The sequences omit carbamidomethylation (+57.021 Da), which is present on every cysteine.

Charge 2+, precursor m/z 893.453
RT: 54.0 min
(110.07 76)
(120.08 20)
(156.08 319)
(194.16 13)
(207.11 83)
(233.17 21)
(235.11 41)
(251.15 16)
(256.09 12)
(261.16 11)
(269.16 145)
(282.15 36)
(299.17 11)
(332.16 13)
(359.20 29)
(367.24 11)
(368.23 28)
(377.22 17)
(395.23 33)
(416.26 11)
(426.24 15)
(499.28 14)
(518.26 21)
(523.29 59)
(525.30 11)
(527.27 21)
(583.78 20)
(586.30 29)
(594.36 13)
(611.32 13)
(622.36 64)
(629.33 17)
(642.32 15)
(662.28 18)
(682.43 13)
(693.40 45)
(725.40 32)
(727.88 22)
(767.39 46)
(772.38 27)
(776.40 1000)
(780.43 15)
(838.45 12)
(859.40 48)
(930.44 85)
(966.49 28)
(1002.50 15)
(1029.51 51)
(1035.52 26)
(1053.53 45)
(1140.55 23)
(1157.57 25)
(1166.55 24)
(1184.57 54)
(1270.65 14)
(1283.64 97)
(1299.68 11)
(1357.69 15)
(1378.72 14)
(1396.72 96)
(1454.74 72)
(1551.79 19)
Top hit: SFPPSLQVASGESMVLH - almost certain
Mods: none | Chemical formula: C79H124N20O25S | Monoisotopic mass: 1784.8767 Da | Matched intensity: 77% | From protein: Leucine-rich repeat neuronal protein 2 (LRRN2, O75325) | Residues: 428-444 | Taxon: Homo sapiens | Precursor neutral mass: 1784.891 Da
Fragment annotation:
(110.07 76) [imm H]
(120.08 20) [imm F]
(156.08 319) [y1]
(194.16 13) [none]
(207.11 83) [a2]
(233.17 21) [none]
(235.11 41) [b2]
(251.15 16) [y2-H2O]
(256.09 12) [none]
(261.16 11) [none]
(269.16 145) [y2]
(282.15 36) [internal PPS]
(299.17 11) [internal QVA]
(332.16 13) [b3]
(359.20 29) [none]
(367.24 11) [none]
(368.23 28) [y3]
(377.22 17) [none]
(395.23 33) [internal PPSL]
(416.26 11) [none]
(426.24 15) [internal PSLQ]
(499.28 14) [y4]
(518.26 21) [none]
(523.29 59) [internal PPSLQ]
(525.30 11) [internal PSLQV]
(527.27 21) [none]
(583.78 20) [none]
(586.30 29) [y5]
(594.36 13) [none]
(611.32 13) [b6-H2O]
(622.36 64) [internal PPSLQV]
(629.33 17) [b6]
(642.32 15) [none]
(662.28 18) [none]
(682.43 13) [none]
(693.40 45) [none]
(725.40 32) [none]
(727.88 22) [y14++]
(767.39 46) [y15-H2O++]
(772.38 27) [y7]
(776.40 1000) [y15++]
(780.43 15) [none]
(838.45 12) [b8-H2O]
(859.40 48) [y8]
(930.44 85) [y9]
(966.49 28) [none]
(1002.50 15) [none]
(1029.51 51) [y10]
(1035.52 26) [none]
(1053.53 45) [none]
(1140.55 23) [y11-NH3]
(1157.57 25) [y11]
(1166.55 24) [none]
(1184.57 54) [none]
(1270.65 14) [y12]
(1283.64 97) [none]
(1299.68 11) [none]
(1357.69 15) [y13]
(1378.72 14) [none]
(1396.72 96) [none]
(1454.74 72) [y14]
(1551.79 19) [y15]

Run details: Organism(s): Homo sapiens. Fragmentation | HCD.